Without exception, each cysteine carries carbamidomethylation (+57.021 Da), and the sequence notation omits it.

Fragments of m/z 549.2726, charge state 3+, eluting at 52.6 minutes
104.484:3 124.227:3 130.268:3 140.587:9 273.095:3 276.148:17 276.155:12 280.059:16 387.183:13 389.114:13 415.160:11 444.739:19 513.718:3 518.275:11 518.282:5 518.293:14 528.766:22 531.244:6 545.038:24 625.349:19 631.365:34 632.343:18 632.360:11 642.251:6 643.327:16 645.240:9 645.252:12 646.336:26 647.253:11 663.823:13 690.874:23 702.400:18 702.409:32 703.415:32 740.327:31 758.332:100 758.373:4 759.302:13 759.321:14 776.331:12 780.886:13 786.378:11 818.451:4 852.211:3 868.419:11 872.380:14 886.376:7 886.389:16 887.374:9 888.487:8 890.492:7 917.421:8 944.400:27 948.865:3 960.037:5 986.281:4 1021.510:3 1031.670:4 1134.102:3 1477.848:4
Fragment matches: 276.155 y2 +EK, 518.282 y4 +IE, 631.365 y5 +I, 702.400 y6 +A, 888.487 y7 +W, 444.739 y7++, 645.252 b5, 758.332 b6 +L, 944.400 b7 +W, 387.183 y3-H2O, 740.327 b6-H2O
Best candidate: EERDDLWAIIEEK, firm, 99%
Mods: none; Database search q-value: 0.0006; Protein: Uncharacterized protein (NEF87_004038, A0ABY6HW53); Precursor neutral mass: 1644.796 Da; Residues the ladder does not order: E1-D5, I10-E11, E12-K13

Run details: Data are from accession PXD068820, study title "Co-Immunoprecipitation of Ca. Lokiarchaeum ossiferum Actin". Sample source (organism): Candidatus Lokiarchaeum ossiferum. Experimental condition: material: formaldehyde-crosslinked cell lysate; treatment: anti-Lokiactin antibody pull-down; extract: immunoprecipitation, on-bead digest. Digestion was done with trypsin. The measurements were made on timsTOF HT.